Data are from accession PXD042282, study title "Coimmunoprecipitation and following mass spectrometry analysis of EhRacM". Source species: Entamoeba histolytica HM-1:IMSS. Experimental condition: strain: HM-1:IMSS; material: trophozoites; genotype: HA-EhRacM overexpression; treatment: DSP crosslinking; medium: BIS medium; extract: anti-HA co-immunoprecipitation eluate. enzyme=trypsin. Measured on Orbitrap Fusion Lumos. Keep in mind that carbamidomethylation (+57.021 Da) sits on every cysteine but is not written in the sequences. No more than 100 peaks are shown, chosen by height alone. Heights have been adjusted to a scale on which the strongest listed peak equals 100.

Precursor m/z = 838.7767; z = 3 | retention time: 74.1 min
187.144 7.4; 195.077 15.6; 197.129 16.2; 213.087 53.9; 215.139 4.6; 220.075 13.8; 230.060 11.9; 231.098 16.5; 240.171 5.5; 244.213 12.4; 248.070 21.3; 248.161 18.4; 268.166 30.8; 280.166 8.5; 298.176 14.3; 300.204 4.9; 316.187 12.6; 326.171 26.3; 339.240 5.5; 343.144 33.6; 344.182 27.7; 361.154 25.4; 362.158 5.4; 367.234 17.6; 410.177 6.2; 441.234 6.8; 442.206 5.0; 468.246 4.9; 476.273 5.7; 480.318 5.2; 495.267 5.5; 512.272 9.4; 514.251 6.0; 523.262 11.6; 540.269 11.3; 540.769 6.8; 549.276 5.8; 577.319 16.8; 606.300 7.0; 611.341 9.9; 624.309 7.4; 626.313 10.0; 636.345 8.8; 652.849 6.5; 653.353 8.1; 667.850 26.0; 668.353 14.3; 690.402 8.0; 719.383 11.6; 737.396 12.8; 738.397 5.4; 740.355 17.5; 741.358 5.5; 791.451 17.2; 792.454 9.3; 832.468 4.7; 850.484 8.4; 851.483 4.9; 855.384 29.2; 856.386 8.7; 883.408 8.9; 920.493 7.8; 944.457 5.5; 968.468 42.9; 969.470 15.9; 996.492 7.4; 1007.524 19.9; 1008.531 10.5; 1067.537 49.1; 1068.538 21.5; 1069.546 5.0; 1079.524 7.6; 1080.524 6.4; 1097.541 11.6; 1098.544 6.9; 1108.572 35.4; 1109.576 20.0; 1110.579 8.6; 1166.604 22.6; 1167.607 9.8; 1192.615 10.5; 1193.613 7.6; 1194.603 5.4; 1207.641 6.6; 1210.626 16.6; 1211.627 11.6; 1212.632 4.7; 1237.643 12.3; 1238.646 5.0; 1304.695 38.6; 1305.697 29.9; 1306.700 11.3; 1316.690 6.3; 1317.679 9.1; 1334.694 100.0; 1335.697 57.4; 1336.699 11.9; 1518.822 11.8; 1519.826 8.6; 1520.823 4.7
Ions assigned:
220.075 → a2
230.060 → b2-H2O
248.070 → b2
248.161 → y2
280.166 → internal PVT-H2O
298.176 → internal PVT
316.187 → internal TIT
326.171 → internal ETI-H2O
343.144 → b3-H2O
344.182 → internal ETI
361.154 → b3
362.158 → b3 M+1
410.177 → internal GSQH
442.206 → b8²⁺
476.273 → y4
495.267 → y9-H2O²⁺
514.251 → internal PVTSE
540.269 → b10-H2O²⁺
540.769 → b10-H2O²⁺ M+1
549.276 → b10²⁺
577.319 → y5
652.849 → y12²⁺
653.353 → y12²⁺ M+1
690.402 → y6
791.451 → y7
792.454 → y7 M+1
883.408 → b8
920.493 → y8
996.492 → b9
1007.524 → y9
1008.531 → y9 M+1
1069.546 → a10
1079.524 → b10-H2O
1080.524 → b10-H2O M+1
1097.541 → b10
1098.544 → b10 M+1
1108.572 → y10
1109.576 → y10 M+1
1110.579 → y10 M+2
1192.615 → b11-H2O
1193.613 → b11-H2O M+1
1207.641 → y11
1210.626 → b11
1211.627 → b11 M+1
1212.632 → b11 M+2
1304.695 → y12
1305.697 → y12 M+1
1306.700 → y12 M+2
1518.822 → y14
1519.826 → y14 M+1
1520.823 → y14 M+2
Plausible peptides:
#1 CSILGSQHITLPVTSETITDITK (firm, 99%)
Formula: C108H184N28O38S; Calculated mass: 2513.3047 Da; Precursor mass error: +1.4 ppm; Explained intensity: 45%